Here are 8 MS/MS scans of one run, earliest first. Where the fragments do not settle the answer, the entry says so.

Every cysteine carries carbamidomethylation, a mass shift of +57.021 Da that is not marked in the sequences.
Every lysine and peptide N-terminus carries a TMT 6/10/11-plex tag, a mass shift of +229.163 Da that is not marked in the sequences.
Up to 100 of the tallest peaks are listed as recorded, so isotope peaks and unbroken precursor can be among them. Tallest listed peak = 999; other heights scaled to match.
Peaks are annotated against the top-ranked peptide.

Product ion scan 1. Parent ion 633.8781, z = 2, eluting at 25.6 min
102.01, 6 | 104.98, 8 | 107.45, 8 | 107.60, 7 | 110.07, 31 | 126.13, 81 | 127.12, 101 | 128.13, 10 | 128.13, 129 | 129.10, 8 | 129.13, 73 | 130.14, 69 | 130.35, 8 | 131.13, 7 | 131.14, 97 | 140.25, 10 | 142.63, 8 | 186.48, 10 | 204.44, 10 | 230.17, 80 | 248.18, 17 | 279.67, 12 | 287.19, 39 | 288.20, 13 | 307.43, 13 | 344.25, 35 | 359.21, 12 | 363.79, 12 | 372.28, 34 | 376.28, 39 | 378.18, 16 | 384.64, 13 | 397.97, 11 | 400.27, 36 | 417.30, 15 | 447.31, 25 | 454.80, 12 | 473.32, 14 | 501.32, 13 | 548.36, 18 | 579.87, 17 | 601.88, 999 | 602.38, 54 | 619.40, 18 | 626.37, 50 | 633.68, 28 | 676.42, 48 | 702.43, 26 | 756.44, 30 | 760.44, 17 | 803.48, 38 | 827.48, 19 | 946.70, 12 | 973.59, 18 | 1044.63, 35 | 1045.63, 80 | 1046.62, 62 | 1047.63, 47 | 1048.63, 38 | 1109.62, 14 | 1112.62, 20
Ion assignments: 376.28 -> y(1), 447.31 -> y(2), 548.36 -> y(3), 619.40 -> y(4), 287.19 -> b(1), 400.27 -> b(2), 501.32 -> b(3), 702.43 -> y(5)-CH4SO, 803.48 -> y(6)-CH4SO, 756.44 -> b(6)-CH4SO, 827.48 -> b(7)-CH4SO, 372.28 -> a(2), 473.32 -> a(3), 601.88 -> precursor-CH4SO++, 230.17 -> tag ion, 126.13 -> reporter ion, 127.12 -> reporter ion, 128.13 -> reporter ion, 128.13 -> reporter ion, 129.13 -> reporter ion, 130.14 -> reporter ion, 131.13 -> reporter ion, 131.14 -> reporter ion, 602.38 -> precursor-CH4SO++ iso1
Plausible peptides:
  GITM(ox)ATAK	90%
Precursor error: -0.2 ppm

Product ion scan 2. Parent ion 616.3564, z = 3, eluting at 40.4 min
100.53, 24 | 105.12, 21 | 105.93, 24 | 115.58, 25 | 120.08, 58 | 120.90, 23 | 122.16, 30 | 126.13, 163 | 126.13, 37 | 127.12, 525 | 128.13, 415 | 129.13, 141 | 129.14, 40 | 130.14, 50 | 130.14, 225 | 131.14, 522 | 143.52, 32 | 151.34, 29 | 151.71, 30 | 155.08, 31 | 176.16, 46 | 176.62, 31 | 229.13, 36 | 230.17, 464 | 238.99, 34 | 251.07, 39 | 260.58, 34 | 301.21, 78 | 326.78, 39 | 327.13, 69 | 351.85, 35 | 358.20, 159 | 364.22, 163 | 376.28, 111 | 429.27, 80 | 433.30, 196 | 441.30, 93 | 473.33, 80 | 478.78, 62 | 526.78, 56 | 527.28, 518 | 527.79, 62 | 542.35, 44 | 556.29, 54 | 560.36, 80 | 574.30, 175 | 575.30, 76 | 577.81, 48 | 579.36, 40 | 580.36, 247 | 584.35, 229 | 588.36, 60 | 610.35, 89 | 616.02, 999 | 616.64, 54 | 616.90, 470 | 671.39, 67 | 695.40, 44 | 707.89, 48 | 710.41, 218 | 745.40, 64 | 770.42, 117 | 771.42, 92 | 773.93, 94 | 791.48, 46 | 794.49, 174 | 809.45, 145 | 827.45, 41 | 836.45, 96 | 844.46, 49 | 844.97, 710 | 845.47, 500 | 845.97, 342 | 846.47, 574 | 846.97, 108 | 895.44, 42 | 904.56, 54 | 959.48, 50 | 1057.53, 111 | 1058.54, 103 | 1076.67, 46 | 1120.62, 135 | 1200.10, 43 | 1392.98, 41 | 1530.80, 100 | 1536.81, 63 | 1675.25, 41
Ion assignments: 376.28 -> y(1), 433.30 -> y(2), 580.36 -> y(3), 794.49 -> y(5), 1120.62 -> y(9), 773.93 -> y(13)++, 301.21 -> b(1), 429.27 -> b(2), 364.22 -> b(5)++, 527.28 -> b(9)++, 577.81 -> b(10)++, 707.89 -> b(12)++, 710.41 -> b(5)-NH3, 610.35 -> precursor-H2O+++, 327.13 -> int. PGGD, 120.08 -> immonium F, 230.17 -> tag ion, 126.13 -> reporter ion, 126.13 -> reporter ion, 127.12 -> reporter ion, 128.13 -> reporter ion, 129.13 -> reporter ion, 129.14 -> reporter ion, 130.14 -> reporter ion, 130.14 -> reporter ion, 131.14 -> reporter ion, 527.79 -> b(9)++ iso1
Plausible peptides:
  AQAARPGGDTIFGK	99%
Precursor error: +0.4 ppm | From protein: Histidine triad nucleotide binding protein 1 (HINT1, A0ABI7YBX7) | Protein's organism: Felis catus

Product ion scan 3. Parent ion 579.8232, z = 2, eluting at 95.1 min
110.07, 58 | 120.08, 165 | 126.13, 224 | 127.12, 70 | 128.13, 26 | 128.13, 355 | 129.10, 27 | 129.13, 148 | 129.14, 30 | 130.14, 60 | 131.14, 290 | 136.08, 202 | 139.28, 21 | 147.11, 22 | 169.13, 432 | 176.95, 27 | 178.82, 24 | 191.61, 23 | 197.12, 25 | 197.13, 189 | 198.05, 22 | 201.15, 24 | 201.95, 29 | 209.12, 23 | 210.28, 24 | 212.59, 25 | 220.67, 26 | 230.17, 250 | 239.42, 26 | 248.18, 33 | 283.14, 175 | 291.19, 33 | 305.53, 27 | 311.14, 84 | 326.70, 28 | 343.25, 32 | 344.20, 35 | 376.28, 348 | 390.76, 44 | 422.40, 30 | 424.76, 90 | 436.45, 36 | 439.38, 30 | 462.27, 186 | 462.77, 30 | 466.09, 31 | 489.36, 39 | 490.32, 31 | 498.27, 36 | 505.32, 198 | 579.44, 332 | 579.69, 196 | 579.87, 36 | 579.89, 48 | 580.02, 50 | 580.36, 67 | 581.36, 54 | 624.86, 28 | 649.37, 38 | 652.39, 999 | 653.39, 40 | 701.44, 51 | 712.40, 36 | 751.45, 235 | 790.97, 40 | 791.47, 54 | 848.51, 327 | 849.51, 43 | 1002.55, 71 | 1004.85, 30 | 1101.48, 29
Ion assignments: none
Plausible peptides: unassigned

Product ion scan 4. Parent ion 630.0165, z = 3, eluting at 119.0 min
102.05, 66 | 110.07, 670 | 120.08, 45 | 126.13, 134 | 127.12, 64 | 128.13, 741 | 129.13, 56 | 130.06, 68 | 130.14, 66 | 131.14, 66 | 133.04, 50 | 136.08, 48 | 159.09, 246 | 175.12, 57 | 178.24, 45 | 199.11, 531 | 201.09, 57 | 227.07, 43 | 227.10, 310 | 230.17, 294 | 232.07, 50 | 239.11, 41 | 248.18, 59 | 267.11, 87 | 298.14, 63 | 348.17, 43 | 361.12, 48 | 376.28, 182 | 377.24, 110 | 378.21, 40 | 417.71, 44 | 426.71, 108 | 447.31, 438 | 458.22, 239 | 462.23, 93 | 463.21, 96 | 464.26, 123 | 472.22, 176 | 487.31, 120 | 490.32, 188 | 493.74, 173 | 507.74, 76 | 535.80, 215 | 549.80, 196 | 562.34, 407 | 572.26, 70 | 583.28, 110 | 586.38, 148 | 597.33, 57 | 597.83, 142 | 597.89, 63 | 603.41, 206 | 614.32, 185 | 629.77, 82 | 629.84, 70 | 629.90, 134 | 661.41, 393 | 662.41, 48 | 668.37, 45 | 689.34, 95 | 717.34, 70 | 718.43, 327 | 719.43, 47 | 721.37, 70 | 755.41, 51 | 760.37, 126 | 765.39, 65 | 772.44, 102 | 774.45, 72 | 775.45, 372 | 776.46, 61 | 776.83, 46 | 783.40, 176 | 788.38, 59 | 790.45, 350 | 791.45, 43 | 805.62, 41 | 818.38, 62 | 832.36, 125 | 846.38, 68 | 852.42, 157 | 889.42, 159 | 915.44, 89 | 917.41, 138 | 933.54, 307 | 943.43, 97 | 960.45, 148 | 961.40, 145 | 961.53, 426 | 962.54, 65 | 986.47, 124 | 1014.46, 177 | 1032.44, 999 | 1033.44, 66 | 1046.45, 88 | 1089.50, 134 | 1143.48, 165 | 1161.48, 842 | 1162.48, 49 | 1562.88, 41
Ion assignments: 376.28 -> y(1), 447.31 -> y(2), 562.34 -> y(3), 661.41 -> y(4), 790.45 -> y(5), 464.26 -> y(6)++, 377.24 -> b(1), 490.32 -> b(2), 603.41 -> b(3), 718.43 -> b(4), 775.45 -> b(5), 961.53 -> b(6), 549.80 -> b(7)++, 614.32 -> b(8)++, 721.37 -> b(10)++, 772.44 -> y(5)-H2O, 933.54 -> a(6), 472.22 -> int. IDGW, 102.05 -> immonium E, 110.07 -> immonium H, 120.08 -> immonium F, 159.09 -> immonium W, 230.17 -> tag ion, 126.13 -> reporter ion, 127.12 -> reporter ion, 128.13 -> reporter ion, 129.13 -> reporter ion, 130.14 -> reporter ion, 131.14 -> reporter ion, 662.41 -> y(4) iso1, 719.43 -> b(4) iso1, 776.46 -> b(5) iso1, 791.45 -> y(5) iso1, 962.54 -> b(6) iso1
Plausible peptides:
  FIIDGWHEVDAK	99%
Precursor error: -1.0 ppm | From protein: 3-hydroxyacyl-CoA dehydrogenase (HADH, A0ABI7YAW0) | Protein's organism: Felis catus

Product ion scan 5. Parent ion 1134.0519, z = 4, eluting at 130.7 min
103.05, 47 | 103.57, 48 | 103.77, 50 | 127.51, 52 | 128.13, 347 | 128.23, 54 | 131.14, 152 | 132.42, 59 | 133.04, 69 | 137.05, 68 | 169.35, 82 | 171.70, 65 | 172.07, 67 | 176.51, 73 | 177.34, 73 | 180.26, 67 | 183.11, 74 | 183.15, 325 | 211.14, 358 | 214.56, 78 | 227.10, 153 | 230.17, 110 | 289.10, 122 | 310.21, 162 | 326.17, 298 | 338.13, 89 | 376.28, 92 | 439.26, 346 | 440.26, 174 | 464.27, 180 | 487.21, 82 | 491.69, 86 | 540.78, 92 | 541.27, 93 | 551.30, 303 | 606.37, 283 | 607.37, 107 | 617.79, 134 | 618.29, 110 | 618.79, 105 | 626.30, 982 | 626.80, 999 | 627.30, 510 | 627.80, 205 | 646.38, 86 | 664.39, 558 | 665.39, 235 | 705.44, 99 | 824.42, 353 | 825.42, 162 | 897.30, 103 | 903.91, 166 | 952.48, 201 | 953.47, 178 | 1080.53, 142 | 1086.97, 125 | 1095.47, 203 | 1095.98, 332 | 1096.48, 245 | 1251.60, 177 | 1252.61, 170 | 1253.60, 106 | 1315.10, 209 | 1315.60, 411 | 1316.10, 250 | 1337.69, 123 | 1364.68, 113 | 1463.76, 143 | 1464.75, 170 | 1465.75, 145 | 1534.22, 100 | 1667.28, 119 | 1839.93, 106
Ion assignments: none
Plausible peptides: no confident match
Part of the spectrum fits: YASICQQNGLVPIVEPEVLPDGDHDMEHCQYVTEK (4+), giving 376.28 -> y(1), 464.27 -> b(2), 551.30 -> b(3), 606.37 -> y(3), 664.39 -> b(4), 705.44 -> y(4), 824.42 -> b(5), 952.48 -> b(6), 1251.60 -> b(9), 1364.68 -> b(10), 1463.76 -> b(11)

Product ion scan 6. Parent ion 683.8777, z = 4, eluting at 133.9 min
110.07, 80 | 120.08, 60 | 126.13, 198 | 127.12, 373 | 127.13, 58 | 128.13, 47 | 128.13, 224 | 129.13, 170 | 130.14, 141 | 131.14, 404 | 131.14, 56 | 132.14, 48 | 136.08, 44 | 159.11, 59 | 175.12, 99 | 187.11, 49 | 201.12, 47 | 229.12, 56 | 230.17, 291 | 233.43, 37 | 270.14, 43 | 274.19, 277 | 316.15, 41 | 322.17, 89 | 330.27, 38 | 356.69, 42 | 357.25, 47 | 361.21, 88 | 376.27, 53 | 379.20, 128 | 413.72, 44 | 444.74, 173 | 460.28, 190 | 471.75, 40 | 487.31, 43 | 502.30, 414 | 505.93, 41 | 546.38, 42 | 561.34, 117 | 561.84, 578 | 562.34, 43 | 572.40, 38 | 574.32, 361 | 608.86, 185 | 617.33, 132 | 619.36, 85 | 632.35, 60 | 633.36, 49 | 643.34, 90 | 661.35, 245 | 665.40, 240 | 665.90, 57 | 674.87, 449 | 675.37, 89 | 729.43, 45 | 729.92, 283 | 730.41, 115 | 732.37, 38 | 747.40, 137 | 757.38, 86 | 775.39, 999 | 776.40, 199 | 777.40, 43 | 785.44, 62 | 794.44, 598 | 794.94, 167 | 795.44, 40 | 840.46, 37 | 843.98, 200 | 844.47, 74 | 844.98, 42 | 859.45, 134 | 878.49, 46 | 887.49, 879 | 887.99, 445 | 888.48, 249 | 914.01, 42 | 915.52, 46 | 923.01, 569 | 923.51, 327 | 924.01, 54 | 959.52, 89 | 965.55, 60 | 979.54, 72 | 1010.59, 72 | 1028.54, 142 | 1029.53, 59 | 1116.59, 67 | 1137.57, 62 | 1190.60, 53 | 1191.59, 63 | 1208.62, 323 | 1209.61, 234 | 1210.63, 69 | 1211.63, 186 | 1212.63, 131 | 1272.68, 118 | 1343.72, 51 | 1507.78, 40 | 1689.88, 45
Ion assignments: 175.12 -> y(1), 274.19 -> y(2), 502.30 -> y(4), 617.33 -> y(5), 730.41 -> y(6), 859.45 -> y(7), 608.86 -> y(8)++, 665.40 -> y(9)++, 729.92 -> y(10)++, 794.44 -> y(11)++, 843.98 -> y(12)++, 887.49 -> y(13)++, 923.01 -> y(14)++, 979.54 -> y(15)++, 361.21 -> b(1), 460.28 -> b(2), 574.32 -> b(3), 661.35 -> b(4), 775.39 -> b(5), 959.52 -> b(7), 785.44 -> y(11)-H2O++, 878.49 -> y(13)-H2O++, 914.01 -> y(14)-H2O++, 643.34 -> b(4)-H2O, 757.38 -> b(5)-H2O, 1028.54 -> b(8)-H2O, 633.36 -> a(4), 747.40 -> a(5), 159.11 -> int. SV-CO, 187.11 -> int. SV, 201.12 -> int. VE-CO, 229.12 -> int. VE, 316.15 -> int. SVE, 487.31 -> int. KE, 729.43 -> int. EELK, 230.17 -> tag ion, 126.13 -> reporter ion, 127.12 -> reporter ion, 127.13 -> reporter ion, 128.13 -> reporter ion, 128.13 -> reporter ion, 129.13 -> reporter ion, 130.14 -> reporter ion, 131.14 -> reporter ion, 131.14 -> reporter ion, 132.14 -> reporter ion iso1, 665.90 -> y(9)++ iso1, 776.40 -> b(5) iso1, 777.40 -> b(5) iso2, 794.94 -> y(11)++ iso1, 795.44 -> y(11)++ iso2, 844.47 -> y(12)++ iso1, 844.98 -> y(12)++ iso2, 887.99 -> y(13)++ iso1, 923.51 -> y(14)++ iso1, 924.01 -> y(14)++ iso2, 1029.53 -> b(8)-H2O iso1
Plausible peptides:
  MVNSNLASVEELKEIDVEVR	99%
Precursor error: -0.5 ppm | From protein: Pyruvate dehydrogenase E1 component subunit alpha (PDHA1, A0ABI7VXN4) | Protein's organism: Felis catus

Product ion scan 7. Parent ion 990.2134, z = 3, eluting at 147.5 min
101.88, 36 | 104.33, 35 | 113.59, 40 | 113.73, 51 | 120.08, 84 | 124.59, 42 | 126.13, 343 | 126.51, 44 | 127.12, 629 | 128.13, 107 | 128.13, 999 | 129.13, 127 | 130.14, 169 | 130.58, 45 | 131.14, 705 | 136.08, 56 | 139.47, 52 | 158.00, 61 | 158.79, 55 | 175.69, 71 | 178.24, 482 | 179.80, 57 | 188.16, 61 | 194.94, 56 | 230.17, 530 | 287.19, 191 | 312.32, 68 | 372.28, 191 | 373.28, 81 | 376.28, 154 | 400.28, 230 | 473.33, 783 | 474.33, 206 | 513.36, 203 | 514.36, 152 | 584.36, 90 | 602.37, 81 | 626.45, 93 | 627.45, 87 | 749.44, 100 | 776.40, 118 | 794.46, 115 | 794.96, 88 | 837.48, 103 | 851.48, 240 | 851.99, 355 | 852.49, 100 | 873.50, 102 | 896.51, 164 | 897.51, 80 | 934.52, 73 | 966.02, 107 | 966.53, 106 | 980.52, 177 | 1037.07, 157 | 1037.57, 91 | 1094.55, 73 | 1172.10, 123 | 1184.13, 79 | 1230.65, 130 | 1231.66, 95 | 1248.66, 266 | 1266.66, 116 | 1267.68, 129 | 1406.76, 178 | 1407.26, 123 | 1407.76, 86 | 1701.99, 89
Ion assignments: none
Plausible peptides: unidentified

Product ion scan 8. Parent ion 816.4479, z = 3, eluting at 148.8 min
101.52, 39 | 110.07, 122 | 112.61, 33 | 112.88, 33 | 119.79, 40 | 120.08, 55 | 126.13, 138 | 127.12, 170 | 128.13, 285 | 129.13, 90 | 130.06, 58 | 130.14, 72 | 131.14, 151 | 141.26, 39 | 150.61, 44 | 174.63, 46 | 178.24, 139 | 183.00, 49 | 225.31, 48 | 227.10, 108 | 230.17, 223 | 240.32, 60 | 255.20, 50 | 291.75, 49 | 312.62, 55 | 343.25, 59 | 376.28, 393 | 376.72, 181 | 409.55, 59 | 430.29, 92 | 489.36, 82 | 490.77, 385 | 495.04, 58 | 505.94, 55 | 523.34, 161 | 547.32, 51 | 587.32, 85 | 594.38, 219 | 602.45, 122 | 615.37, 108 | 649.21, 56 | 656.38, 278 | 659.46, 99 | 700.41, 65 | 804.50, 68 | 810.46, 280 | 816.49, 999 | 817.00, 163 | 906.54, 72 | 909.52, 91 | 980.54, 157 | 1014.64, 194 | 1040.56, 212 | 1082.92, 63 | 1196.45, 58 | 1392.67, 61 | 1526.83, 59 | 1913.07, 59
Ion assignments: none
Plausible peptides: unidentified
Part of the spectrum fits: LSPEPWTPETGLVTDAFK (3+), giving 376.28 -> y(1), 430.29 -> b(2), 523.34 -> y(2), 594.38 -> y(3), 656.38 -> b(4), 810.46 -> y(5), 909.52 -> y(6), 1040.56 -> b(7)

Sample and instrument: The sample was sourced from Felis catus. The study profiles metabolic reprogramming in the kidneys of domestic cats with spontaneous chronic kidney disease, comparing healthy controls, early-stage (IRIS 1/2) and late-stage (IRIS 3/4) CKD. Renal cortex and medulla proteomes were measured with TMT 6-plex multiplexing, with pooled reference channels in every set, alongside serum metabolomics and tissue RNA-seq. Experimental condition: material: kidney medulla. Proteins were digested with trypsin. Spectra from Orbitrap Fusion Lumos.